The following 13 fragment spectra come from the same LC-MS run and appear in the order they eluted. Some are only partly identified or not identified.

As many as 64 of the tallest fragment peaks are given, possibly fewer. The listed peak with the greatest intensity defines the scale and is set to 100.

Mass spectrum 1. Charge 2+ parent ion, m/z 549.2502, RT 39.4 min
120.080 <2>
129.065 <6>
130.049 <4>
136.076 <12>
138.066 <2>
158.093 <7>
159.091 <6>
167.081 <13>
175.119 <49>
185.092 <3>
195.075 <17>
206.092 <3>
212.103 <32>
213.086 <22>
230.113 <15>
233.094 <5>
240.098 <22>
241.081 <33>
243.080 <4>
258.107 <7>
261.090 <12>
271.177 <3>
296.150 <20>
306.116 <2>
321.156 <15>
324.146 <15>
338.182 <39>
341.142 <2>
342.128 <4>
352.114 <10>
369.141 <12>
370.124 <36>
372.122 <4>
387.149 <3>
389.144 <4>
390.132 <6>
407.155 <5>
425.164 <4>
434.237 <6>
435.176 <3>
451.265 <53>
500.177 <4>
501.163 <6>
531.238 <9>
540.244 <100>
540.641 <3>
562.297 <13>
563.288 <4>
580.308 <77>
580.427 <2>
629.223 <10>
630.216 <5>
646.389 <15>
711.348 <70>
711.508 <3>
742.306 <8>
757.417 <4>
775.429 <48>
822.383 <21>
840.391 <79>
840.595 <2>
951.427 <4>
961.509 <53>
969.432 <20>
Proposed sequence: QEEMELYR
Confidence in the match: 0.99
Modified residues: none
Theoretical neutral mass: 1096.4859 Da
Explained intensity: 69%
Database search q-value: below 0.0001
Measured neutral mass: 1096.486 Da
Fragment assignments: 175.12 -> y_1, 338.18 -> y_2, 451.27 -> y_3, 580.31 -> y_4, 711.35 -> y_5, 840.39 -> y_6, 969.43 -> y_7, 258.11 -> b_2, 387.15 -> b_3, 158.09 -> y_1-NH3, 321.16 -> y_2-NH3, 434.24 -> y_3-NH3, 562.30 -> y_4-H2O, 822.38 -> y_6-H2O, 951.43 -> y_7-H2O, 240.10 -> b_2-H2O, 241.08 -> b_2-NH3, 369.14 -> b_3-H2O, 370.12 -> b_3-NH3, 500.18 -> b_4-H2O, 501.16 -> b_4-NH3, 629.22 -> b_5-H2O, 742.31 -> b_6-H2O, 230.11 -> a_2, 540.24 -> p-H2O++, 233.09 -> int(EM-CO), 243.08 -> int(EM-H2O), 261.09 -> int(EM), 372.12 -> int(EEM-H2O), 390.13 -> int(EEM), 136.08 -> Imm-Y

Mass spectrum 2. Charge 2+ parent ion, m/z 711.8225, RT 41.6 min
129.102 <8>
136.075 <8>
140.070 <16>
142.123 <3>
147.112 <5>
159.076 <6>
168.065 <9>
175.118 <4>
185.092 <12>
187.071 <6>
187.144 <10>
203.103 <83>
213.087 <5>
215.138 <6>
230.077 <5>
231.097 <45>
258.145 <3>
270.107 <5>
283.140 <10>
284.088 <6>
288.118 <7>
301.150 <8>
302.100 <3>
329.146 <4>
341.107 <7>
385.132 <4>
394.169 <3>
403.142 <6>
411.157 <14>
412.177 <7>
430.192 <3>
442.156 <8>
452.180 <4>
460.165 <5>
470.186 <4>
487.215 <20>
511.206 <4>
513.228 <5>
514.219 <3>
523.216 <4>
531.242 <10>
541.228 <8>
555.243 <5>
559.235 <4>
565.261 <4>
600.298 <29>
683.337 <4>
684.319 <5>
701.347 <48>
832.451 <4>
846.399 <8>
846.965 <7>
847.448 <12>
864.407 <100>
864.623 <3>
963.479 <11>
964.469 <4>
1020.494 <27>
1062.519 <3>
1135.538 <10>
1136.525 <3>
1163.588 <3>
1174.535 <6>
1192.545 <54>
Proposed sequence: TEGDGVYTLNN(-17.03)EK
Confidence in the match: 0.35
Alternatives: TEGDGVYTLN(-17.03)NEK (confidence 0.35)
Measured neutral mass: 1421.630 Da
Fragment assignments, assuming the first: 147.11 -> y_1, 487.22 -> y_4, 600.30 -> y_5, 701.35 -> y_6, 864.41 -> y_7, 963.48 -> y_8, 1020.49 -> y_9, 1192.55 -> y_11, 231.10 -> b_2, 288.12 -> b_3, 403.14 -> b_4, 460.17 -> b_5, 559.24 -> b_6, 129.10 -> y_1-H2O, 258.15 -> y_2-H2O, 470.19 -> y_4-NH3, 683.34 -> y_6-H2O, 684.32 -> y_6-NH3, 846.40 -> y_7-H2O, 1174.54 -> y_11-H2O, 213.09 -> b_2-H2O, 270.11 -> b_3-H2O, 385.13 -> b_4-H2O, 442.16 -> b_5-H2O, 541.23 -> b_6-H2O, 203.10 -> a_2, 531.24 -> a_6, 159.08 -> int(EG-CO), 187.07 -> int(EG), 187.14 -> int(TL-CO), 215.14 -> int(TL), 230.08 -> int(GDG), 284.09 -> int(EGD-H2O), 302.10 -> int(EGD), 329.15 -> int(GDGV), 341.11 -> int(NN(-17.03)E), 136.08 -> Imm-Y

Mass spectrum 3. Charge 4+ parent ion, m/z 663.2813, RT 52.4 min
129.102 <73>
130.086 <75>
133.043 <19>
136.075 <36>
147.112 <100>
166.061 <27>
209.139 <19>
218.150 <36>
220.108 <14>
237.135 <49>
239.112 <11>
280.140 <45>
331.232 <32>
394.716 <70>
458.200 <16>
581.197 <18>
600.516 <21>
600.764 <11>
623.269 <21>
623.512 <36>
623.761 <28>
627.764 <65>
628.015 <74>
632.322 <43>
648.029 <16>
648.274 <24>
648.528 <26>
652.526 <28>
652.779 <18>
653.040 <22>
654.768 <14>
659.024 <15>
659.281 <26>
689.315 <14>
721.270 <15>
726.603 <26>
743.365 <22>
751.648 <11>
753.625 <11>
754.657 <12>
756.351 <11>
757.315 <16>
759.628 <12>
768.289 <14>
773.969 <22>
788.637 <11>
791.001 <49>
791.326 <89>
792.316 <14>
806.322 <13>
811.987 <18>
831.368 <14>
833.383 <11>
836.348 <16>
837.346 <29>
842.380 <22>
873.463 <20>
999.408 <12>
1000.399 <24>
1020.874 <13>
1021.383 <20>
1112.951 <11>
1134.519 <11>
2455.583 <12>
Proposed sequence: VHKEC(+57.02)C(+57.02)HGDLLEC(+57.02)ADDRADLAK + a calcium ion in place of two protons (+37.947 Da) (site open)
Confidence in the match: 0.40
Measured neutral mass: 2649.096 Da
Fragment assignments: 147.11 -> y_1, 218.15 -> y_2, 331.23 -> y_3, 394.72 -> y_7++, 1134.52 -> y_10, 237.14 -> b_2, 581.20 -> b_9++, 773.97 -> b_19+++, 129.10 -> y_1-H2O, 130.09 -> y_1-NH3, 209.14 -> a_2, 659.02 -> p-NH3++++, 458.20 -> int(ADDR), 133.04 -> Imm-C(cam), 659.28 -> p-NH3++++ isotope

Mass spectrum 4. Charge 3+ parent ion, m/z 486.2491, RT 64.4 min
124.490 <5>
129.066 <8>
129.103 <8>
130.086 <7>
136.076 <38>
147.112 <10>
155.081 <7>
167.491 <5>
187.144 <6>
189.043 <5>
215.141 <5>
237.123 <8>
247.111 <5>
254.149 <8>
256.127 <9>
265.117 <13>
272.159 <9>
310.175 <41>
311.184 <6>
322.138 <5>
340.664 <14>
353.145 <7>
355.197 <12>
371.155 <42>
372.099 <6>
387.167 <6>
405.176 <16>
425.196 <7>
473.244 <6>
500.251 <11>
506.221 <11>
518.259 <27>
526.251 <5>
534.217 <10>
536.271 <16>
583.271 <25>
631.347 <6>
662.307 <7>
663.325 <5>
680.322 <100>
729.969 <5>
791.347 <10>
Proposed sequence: YTITGLQPGTDYK
Confidence in the match: 0.99
Modified residues: none
Theoretical neutral mass: 1455.7246 Da
Explained intensity: 77%
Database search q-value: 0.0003
Measured neutral mass: 1455.725 Da
Fragment assignments: 147.11 -> y_1, 310.18 -> y_2, 425.20 -> y_3, 526.25 -> y_4, 583.27 -> y_5, 680.32 -> y_6, 340.66 -> y_6++, 265.12 -> b_2, 536.27 -> b_5, 129.10 -> y_1-H2O, 130.09 -> y_1-NH3, 662.31 -> y_6-H2O, 791.35 -> y_7-NH3, 247.11 -> b_2-H2O, 518.26 -> b_5-H2O, 631.35 -> b_6-H2O, 237.12 -> a_2, 155.08 -> int(PG), 254.15 -> int(ITG-H2O), 256.13 -> int(PGT), 272.16 -> int(ITG), 371.16 -> int(PGTD), 534.22 -> int(PGTDY), 136.08 -> Imm-Y

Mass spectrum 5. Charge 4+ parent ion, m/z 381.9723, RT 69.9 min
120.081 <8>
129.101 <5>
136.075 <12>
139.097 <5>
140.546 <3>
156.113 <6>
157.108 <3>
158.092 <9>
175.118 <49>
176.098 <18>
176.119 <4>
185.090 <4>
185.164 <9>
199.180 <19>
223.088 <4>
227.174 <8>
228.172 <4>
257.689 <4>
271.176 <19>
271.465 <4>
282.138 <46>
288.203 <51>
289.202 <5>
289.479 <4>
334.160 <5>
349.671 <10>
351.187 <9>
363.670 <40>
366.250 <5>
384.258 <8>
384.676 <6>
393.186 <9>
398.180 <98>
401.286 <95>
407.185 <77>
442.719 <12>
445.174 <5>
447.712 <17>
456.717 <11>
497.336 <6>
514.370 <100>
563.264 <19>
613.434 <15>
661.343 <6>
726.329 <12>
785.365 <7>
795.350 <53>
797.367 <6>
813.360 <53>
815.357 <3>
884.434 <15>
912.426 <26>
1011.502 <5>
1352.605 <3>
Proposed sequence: RH(+57.02)PDYSVVLLLR
Confidence in the match: 0.35
Alternatives: (+57.02)-RHPDYSVVLLLR (confidence 0.35)
Measured neutral mass: 1523.860 Da
Fragment assignments, assuming the first: 175.12 -> y_1, 288.20 -> y_2, 401.29 -> y_3, 514.37 -> y_4, 257.69 -> y_4++, 613.43 -> y_5, 351.19 -> b_2, 176.10 -> b_2++, 563.26 -> b_4, 282.14 -> b_4++, 726.33 -> b_5, 363.67 -> b_5++, 813.36 -> b_6, 407.19 -> b_6++, 912.43 -> b_7, 456.72 -> b_7++, 1011.50 -> b_8, 157.11 -> y_1-H2O, 158.09 -> y_1-NH3, 271.18 -> y_2-NH3, 384.26 -> y_3-NH3, 334.16 -> b_2-NH3, 795.35 -> b_6-H2O, 398.18 -> b_6-H2O++, 447.71 -> b_7-H2O++, 785.37 -> a_6, 884.43 -> a_7, 199.18 -> int(LL-CO), 227.17 -> int(LL), 136.08 -> Imm-Y

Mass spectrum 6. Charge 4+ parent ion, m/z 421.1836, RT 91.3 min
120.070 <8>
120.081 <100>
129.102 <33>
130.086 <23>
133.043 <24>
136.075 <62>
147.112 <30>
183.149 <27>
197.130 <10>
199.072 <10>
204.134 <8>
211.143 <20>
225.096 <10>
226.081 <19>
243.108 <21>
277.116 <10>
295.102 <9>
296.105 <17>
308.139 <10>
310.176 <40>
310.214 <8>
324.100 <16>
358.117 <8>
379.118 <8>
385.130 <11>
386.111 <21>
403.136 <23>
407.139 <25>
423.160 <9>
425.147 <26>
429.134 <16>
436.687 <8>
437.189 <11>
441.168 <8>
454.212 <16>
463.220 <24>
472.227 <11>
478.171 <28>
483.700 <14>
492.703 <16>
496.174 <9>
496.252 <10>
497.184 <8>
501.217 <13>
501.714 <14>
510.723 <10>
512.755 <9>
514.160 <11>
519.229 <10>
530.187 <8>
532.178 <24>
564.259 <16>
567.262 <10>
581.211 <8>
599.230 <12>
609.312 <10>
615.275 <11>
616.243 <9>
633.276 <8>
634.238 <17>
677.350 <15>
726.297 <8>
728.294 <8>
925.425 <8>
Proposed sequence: QNC(+57.02)ELFEQLGEYK with an aluminium ion in place of three protons (+23.958 Da); the site is not settled
Confidence in the match: 0.90
Measured neutral mass: 1680.705 Da
Fragment assignments: 147.11 -> y_1, 310.18 -> y_2, 633.28 -> y_5, 519.23 -> y_8++, 243.11 -> b_2, 403.14 -> b_3, 532.18 -> b_4, 129.10 -> y_1-H2O, 130.09 -> y_1-NH3, 615.28 -> y_5-H2O, 308.14 -> y_5-H2O++, 436.69 -> y_7-H2O++, 567.26 -> y_9-NH3++, 225.10 -> b_2-H2O, 226.08 -> b_2-NH3, 385.13 -> b_3-H2O, 386.11 -> b_3-NH3, 277.12 -> int(FE), 120.08 -> Imm-F, 133.04 -> Imm-C(cam), 136.08 -> Imm-Y

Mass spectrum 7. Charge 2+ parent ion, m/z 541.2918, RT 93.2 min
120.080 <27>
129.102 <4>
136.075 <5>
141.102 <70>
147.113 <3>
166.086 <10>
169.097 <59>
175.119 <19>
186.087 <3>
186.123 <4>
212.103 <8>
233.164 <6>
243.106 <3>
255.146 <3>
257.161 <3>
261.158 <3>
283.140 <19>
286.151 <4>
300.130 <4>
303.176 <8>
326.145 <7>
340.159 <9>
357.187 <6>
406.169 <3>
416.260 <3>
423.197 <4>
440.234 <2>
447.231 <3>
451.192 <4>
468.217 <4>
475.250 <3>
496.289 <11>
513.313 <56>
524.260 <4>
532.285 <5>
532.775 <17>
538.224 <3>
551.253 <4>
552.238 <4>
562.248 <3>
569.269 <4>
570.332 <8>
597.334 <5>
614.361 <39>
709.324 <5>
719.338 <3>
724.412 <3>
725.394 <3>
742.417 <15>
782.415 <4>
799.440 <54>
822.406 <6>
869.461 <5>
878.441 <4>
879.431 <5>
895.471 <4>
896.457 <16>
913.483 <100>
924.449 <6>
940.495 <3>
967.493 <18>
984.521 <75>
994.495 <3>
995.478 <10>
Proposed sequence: PANGQTPIQR
Confidence in the match: 0.99
Modified residues: none
Theoretical neutral mass: 1080.5676 Da
Explained intensity: 79%
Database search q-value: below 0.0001
Measured neutral mass: 1080.569 Da
Fragment assignments: 175.12 -> y_1, 303.18 -> y_2, 416.26 -> y_3, 513.31 -> y_4, 614.36 -> y_5, 742.42 -> y_6, 799.44 -> y_7, 913.48 -> y_8, 984.52 -> y_9, 169.10 -> b_2, 283.14 -> b_3, 340.16 -> b_4, 468.22 -> b_5, 569.27 -> b_6, 286.15 -> y_2-NH3, 496.29 -> y_4-NH3, 597.33 -> y_5-NH3, 724.41 -> y_6-H2O, 725.39 -> y_6-NH3, 782.42 -> y_7-NH3, 895.47 -> y_8-H2O, 896.46 -> y_8-NH3, 967.49 -> y_9-NH3, 451.19 -> b_5-NH3, 551.25 -> b_6-H2O, 552.24 -> b_6-NH3, 141.10 -> a_2, 255.15 -> a_3, 532.29 -> p-H2O++, 532.78 -> p-NH3++, 186.09 -> int(AN), 300.13 -> int(NGQ)

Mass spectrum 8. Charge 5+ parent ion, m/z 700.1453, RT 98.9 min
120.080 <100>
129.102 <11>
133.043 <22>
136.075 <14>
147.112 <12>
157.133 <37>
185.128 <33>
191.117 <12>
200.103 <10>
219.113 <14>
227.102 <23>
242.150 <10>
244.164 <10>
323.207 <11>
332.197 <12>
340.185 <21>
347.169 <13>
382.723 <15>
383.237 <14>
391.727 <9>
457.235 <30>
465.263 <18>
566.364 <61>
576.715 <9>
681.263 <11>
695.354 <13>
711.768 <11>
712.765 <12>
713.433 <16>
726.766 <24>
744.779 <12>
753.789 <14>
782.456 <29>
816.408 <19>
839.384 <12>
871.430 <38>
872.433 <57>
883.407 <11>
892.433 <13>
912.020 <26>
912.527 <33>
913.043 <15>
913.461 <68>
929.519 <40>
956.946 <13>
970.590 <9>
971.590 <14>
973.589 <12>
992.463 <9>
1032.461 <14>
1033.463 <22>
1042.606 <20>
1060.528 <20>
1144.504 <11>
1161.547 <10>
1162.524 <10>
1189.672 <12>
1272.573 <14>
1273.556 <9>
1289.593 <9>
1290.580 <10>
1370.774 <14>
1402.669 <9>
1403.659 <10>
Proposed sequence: SC(+57.02)DK(+162.05)THTC(+57.02)PPC(+57.02)PAPELLGGPSVFLFPPKPK
Confidence in the match: 0.30
Measured neutral mass: 3495.690 Da
Fragment assignments: 147.11 -> y_1, 244.16 -> y_2, 566.36 -> y_5, 713.43 -> y_6, 973.59 -> y_8, 1370.77 -> y_13, 912.02 -> y_17++, 576.72 -> b_8++, 753.79 -> b_11++, 129.10 -> y_1-H2O, 744.78 -> b_11-H2O++, 323.21 -> int(PPK), 340.19 -> int(PEL), 120.08 -> Imm-F, 133.04 -> Imm-C(cam), 912.53 -> y_17++ isotope

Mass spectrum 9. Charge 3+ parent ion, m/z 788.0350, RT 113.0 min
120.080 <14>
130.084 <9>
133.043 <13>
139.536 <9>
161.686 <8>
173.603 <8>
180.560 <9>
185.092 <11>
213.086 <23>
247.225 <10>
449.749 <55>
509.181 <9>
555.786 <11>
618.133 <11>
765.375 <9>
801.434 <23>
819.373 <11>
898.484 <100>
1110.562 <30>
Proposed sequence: GFGPDPTFSSC(+57.02)VPDPPVISEEK
Confidence in the match: 0.60
Measured neutral mass: 2361.083 Da
Fragment assignments: 801.43 -> y_7, 898.48 -> y_8, 449.75 -> y_8++, 1110.56 -> y_10, 555.79 -> y_10++, 819.37 -> b_8, 130.08 -> y_1-NH3, 185.09 -> int(PD-CO), 213.09 -> int(PD), 120.08 -> Imm-F, 133.04 -> Imm-C(cam)

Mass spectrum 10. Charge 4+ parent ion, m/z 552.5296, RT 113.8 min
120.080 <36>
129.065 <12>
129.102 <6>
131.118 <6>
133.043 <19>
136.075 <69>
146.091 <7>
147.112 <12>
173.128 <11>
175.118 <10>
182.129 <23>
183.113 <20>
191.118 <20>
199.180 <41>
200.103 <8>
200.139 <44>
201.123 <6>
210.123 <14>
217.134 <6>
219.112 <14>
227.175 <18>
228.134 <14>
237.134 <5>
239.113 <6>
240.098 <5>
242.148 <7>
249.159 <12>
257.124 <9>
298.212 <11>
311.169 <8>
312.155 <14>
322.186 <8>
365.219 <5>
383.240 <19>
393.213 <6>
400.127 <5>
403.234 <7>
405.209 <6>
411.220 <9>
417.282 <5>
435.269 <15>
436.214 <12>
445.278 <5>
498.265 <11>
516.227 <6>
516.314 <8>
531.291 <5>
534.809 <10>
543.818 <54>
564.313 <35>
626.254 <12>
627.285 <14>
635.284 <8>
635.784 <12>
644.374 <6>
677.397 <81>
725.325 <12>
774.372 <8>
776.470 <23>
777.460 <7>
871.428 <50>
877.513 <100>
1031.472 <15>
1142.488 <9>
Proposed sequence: LIAFAQYLQQC(+57.02)PFEDHVK
Confidence in the match: 0.99
Modified residues: carbamidomethylation on C11
Theoretical neutral mass: 2206.0881 Da
Explained intensity: 39%
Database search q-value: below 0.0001
Measured neutral mass: 2206.089 Da
Fragment assignments: 147.11 -> y_1, 383.24 -> y_3, 498.27 -> y_4, 774.37 -> y_6, 871.43 -> y_7, 436.21 -> y_7++, 1031.47 -> y_8, 516.23 -> y_8++, 227.18 -> b_2, 298.21 -> b_3, 445.28 -> b_4, 516.31 -> b_5, 644.37 -> b_6, 129.10 -> y_1-H2O, 1142.49 -> y_9-NH3, 635.28 -> y_10-H2O++, 635.78 -> y_10-NH3++, 199.18 -> a_2, 417.28 -> a_4, 403.23 -> int(IAFA), 405.21 -> int(QYL), 626.25 -> int(PFEDH), 725.33 -> int(PFEDHV), 120.08 -> Imm-F, 133.04 -> Imm-C(cam), 136.08 -> Imm-Y

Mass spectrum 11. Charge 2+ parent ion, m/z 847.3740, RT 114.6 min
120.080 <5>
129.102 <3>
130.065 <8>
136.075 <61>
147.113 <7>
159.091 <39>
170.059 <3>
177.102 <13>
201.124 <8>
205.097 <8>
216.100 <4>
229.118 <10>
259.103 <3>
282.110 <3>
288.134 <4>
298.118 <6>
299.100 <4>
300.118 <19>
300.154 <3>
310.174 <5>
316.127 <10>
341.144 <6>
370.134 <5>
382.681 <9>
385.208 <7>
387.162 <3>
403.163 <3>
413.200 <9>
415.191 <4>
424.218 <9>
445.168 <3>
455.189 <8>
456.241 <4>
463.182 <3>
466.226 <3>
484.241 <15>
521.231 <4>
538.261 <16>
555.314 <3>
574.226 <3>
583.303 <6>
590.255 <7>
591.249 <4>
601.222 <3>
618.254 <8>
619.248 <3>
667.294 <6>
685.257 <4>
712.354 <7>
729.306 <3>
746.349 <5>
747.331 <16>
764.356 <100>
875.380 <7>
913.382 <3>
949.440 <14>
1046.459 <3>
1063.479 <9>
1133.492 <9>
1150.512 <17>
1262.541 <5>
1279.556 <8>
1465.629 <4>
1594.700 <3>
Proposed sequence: VEWESNGQPENNYK
Confidence in the match: 0.99
Modified residues: none
Theoretical neutral mass: 1692.7380 Da
Explained intensity: 70%
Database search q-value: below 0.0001
Measured neutral mass: 1692.733 Da
Fragment assignments: 147.11 -> y_1, 310.17 -> y_2, 424.22 -> y_3, 538.26 -> y_4, 764.36 -> y_6, 949.44 -> y_8, 1063.48 -> y_9, 1150.51 -> y_10, 1279.56 -> y_11, 1465.63 -> y_12, 229.12 -> b_2, 415.19 -> b_3, 129.10 -> y_1-H2O, 521.23 -> y_4-NH3, 746.35 -> y_6-H2O, 747.33 -> y_6-NH3, 875.38 -> y_7-NH3, 1046.46 -> y_9-NH3, 1133.49 -> y_10-NH3, 1262.54 -> y_11-NH3, 201.12 -> a_2, 259.10 -> int(SNG), 288.13 -> int(EW-CO), 298.12 -> int(EW-H2O), 316.13 -> int(EW), 341.14 -> int(PEN), 387.16 -> int(SNGQ), 403.16 -> int(WES), 445.17 -> int(EWE), 455.19 -> int(PENN), 618.25 -> int(PENNY), 136.08 -> Imm-Y, 159.09 -> Imm-W

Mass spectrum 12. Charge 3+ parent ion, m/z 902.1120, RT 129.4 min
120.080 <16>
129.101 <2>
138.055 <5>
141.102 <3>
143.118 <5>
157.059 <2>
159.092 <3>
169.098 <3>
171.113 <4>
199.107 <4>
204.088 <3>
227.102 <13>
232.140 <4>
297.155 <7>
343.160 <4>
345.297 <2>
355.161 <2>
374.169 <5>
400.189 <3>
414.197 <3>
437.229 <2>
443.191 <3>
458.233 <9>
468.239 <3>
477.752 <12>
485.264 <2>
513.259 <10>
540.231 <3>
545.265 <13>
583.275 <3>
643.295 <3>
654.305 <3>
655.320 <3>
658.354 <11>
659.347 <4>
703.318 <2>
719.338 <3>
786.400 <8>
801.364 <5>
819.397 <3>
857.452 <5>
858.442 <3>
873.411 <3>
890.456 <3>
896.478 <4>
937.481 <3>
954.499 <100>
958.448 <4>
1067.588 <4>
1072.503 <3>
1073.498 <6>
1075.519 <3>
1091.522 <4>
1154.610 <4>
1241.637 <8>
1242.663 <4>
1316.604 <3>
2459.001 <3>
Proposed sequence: AVDNLSAFASNPEFSSIPAQISPEGR
Confidence in the match: 0.99
Modified residues: none
Theoretical neutral mass: 2703.3140 Da
Explained intensity: 78%
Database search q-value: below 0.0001
Measured neutral mass: 2703.314 Da
Fragment assignments: 232.14 -> y_2, 458.23 -> y_4, 545.27 -> y_5, 658.35 -> y_6, 786.40 -> y_7, 857.45 -> y_8, 954.50 -> y_9, 477.75 -> y_9++, 1067.59 -> y_10, 1154.61 -> y_11, 1241.64 -> y_12, 171.11 -> b_2, 400.19 -> b_4, 513.26 -> b_5, 1316.60 -> b_13, 937.48 -> y_9-NH3, 583.28 -> b_6-NH3, 654.31 -> b_7-NH3, 801.36 -> b_8-NH3, 958.45 -> b_10-H2O, 1072.50 -> b_11-H2O, 1073.50 -> b_11-NH3, 143.12 -> a_2, 141.10 -> int(PA-CO), 169.10 -> int(PA), 199.11 -> int(PE-CO), 227.10 -> int(PE), 297.16 -> int(PAQ), 343.16 -> int(DNL), 374.17 -> int(PEF), 120.08 -> Imm-F

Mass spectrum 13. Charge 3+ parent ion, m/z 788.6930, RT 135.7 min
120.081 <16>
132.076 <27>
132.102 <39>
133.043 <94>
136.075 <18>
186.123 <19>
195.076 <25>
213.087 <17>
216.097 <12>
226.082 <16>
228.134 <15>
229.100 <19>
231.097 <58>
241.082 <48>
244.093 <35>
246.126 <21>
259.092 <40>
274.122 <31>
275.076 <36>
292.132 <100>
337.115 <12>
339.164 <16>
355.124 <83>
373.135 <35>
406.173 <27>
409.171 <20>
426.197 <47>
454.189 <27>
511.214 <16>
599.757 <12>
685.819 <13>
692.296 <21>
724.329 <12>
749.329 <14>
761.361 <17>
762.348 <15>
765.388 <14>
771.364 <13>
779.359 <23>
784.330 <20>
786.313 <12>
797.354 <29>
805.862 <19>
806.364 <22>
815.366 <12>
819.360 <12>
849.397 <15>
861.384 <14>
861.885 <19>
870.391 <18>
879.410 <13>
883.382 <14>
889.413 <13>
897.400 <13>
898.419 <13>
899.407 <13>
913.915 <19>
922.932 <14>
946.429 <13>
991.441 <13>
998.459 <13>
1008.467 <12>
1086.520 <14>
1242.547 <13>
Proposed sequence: EENVGLHQTLDQTLNELNC(+57.02)I + an aluminium ion in place of three protons (+23.958 Da) (site open)
Confidence in the match: 0.40
Measured neutral mass: 2363.057 Da
Fragment assignments: 132.10 -> y_1, 292.13 -> y_2, 406.17 -> y_3, 861.89 -> y_14++, 259.09 -> b_2, 373.14 -> b_3, 779.36 -> b_7, 1008.47 -> b_9, 274.12 -> y_2-H2O, 241.08 -> b_2-H2O, 355.12 -> b_3-H2O, 454.19 -> b_4-H2O, 511.21 -> b_5-H2O, 761.36 -> b_7-H2O, 762.35 -> b_7-NH3, 889.41 -> b_8-H2O, 991.44 -> b_9-NH3, 231.10 -> a_2, 133.04 -> Imm-C(cam)

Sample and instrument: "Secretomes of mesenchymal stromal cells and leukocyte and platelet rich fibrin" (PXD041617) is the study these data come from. In terms of species, the sample is from Homo sapiens. The sample: material: L-PRF conditioned medium; extract: conditioned medium, 3 kDa ultrafiltration. Peptides were produced with trypsin as the protease. Which instrument and fragmentation? LTQ Orbitrap Elite and HCD.